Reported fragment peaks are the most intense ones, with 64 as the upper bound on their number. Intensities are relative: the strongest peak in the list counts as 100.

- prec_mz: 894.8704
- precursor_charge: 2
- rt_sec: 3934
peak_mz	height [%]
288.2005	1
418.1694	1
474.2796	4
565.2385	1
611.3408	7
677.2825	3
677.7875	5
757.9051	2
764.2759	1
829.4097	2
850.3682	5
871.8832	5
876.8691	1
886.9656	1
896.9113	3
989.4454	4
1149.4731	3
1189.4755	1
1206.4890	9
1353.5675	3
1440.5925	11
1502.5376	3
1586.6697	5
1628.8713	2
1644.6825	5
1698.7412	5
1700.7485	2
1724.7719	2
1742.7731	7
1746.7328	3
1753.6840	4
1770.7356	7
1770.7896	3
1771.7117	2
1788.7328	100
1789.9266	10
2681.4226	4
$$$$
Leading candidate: GSGFSFGC[Carbamidomethyl]C[Carbamidomethyl]SMHWIR
Estimated confidence: 99%
Mods: carbamidomethylation on C8 and carbamidomethylation on C9
Theoretical neutral mass: 1787.7331 Da
Precursor error: -3.8 ppm
Bond coverage: 10 of 14
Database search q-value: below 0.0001
Precursor neutral mass: 1787.726 Da
Stretches of unproven order: G1-S2, G3-F4, S10-M11, I14-R15
Annotated peaks:
1788.73: prec
1440.59: y11
1206.49: y9
611.34: y4
1644.68: y13
989.45: y7
474.28: y3
1353.57: y10
1149.47: y8
677.28: y10++
829.41: y6
288.20: y2
565.24: b6-H2O
418.17: b5-H2O
1189.48: y9-NH3

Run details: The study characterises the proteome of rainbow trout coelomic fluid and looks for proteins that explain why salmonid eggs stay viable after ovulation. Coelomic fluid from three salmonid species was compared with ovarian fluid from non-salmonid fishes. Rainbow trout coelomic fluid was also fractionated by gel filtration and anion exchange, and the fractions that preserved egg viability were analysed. Proteins were proteolysed with trypsin. Spectra were acquired on timsTOF Pro.